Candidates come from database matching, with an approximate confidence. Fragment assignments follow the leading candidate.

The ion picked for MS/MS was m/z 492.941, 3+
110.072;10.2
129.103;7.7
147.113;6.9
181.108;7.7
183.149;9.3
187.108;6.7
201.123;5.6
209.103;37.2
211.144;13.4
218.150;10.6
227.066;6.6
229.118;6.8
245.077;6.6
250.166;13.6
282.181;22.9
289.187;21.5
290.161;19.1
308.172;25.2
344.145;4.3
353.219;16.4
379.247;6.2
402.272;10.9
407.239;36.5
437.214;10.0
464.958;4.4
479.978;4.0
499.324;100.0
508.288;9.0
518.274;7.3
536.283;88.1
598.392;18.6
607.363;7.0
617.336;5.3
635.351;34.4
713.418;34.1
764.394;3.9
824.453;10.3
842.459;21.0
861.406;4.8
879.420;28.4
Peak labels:
- 147.113: y1+
- 218.150: y2+
- 289.187: y3+
- 402.272: y4+
- 499.324: y5+
- 250.166: y5++
- 598.392: y6+
- 713.418: y7+
- 842.459: y8+
- 209.103: b2+
- 308.172: b3+
- 407.239: b4+
- 536.283: b5+
- 635.351: b6+
- 764.394: b7+
- 879.420: b8+
- 129.103: y1-H2O+
- 201.123: y2-NH3+
- 824.453: y8-H2O+
- 290.161: b3-H2O+
- 518.274: b5-H2O+
- 617.336: b6-H2O+
- 861.406: b8-H2O+
- 181.108: a2+
- 379.247: a4+
- 508.288: a5+
- 183.149: int PL-CO
- 211.144: int PL
- 227.066: int ED-H2O
- 229.118: int VE
- 245.077: int ED
- 282.181: int PLA
- 344.145: int VED
- 353.219: int PLAA
- 110.072: imm. H
Assignment: HAVVEVEDVPLAAK - secure
Modified residues: none
Formula: C66H109N17O21
From protein: Transcription initiation factor TFIID subunit 7-like (TAF7L, Q5H9L4)
Position in protein: 139-152
Organism: Homo sapiens

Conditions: The biological source of the sample is Homo sapiens. The proteins had been digested by trypsin. The fragments were produced by HCD.